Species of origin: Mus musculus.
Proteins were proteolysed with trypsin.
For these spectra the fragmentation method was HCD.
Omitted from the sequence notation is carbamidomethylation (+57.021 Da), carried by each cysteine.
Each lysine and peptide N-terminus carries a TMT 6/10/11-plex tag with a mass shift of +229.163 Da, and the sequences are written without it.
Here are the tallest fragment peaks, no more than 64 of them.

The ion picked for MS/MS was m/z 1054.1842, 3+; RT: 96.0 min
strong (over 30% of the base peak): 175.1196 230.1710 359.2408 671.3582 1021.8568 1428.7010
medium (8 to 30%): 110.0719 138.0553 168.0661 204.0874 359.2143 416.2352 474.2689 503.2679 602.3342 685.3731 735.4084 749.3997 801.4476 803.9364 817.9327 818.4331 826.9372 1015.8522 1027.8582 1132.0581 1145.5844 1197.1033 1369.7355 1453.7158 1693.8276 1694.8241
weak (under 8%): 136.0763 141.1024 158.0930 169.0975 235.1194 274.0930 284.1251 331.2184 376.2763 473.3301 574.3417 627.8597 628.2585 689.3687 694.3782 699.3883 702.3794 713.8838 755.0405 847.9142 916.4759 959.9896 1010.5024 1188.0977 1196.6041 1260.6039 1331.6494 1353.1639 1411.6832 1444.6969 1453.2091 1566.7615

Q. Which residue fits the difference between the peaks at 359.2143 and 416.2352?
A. Peak-to-peak difference 57.0209; matches glycine (G), residue mass 57.0215.

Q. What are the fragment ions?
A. 175.1196 = y1 +R | 359.2408 = y3 +AL | 474.2689 = y4 +D | 702.3794 = y6 +VE | 801.4476 = y7 +V | 916.4759 = y8 +D | 1145.5844 = y10 +TQ | 1260.6039 = y11 +D | 1331.6494 = y12 +A | 1428.7010 = y13 +P | 1693.8276 = y16 +GAH | 1196.6041 = y20²⁺ | 359.2143 = b1 +E | 416.2352 = b2 +G | 503.2679 = b3 +S | 602.3342 = b4 +V | 158.0930 = y1-NH3 | 1411.6832 = y13-NH3 | 1188.0977 = y20-NH3²⁺ | 671.3582 = b5-H3PO4 | 627.8597 = b8-H3PO4²⁺ | 1369.7355 = b9-H3PO4 | 685.3731 = b9-H3PO4²⁺ | 713.8838 = b10-H3PO4²⁺ | 749.3997 = b11-H3PO4²⁺ | 817.9327 = b12-H3PO4²⁺ | 331.2184 = a1 | 574.3417 = a4 | 141.1024 = PA-CO internal | 169.0975 = PA internal | 235.1194 = HP internal | 284.1251 = PAD internal | 628.2585 = PADTQD internal | 699.3883 = PKED internal | 110.0719 = immonium H | 230.1710 = intact tag | 818.4331 = b12-H3PO4²⁺ isotope | 1197.1033 = y20²⁺ isotope | 1694.8241 = y16 isotope

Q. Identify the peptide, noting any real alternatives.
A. EGSVS(ph)PKEDGAHPADTQDVVEDALR - very high

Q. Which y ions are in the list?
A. y1, y3, y4, y6, y7, y8, y10, y11, y12, y13, y16 and y20.

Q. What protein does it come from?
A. Thioredoxin-related transmembrane protein 4 (Tmx4, Q8C0L0), residues 300 to 324.

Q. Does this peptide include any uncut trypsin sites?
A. 1, located after K7.

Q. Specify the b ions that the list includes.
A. b1, b2, b3 and b4.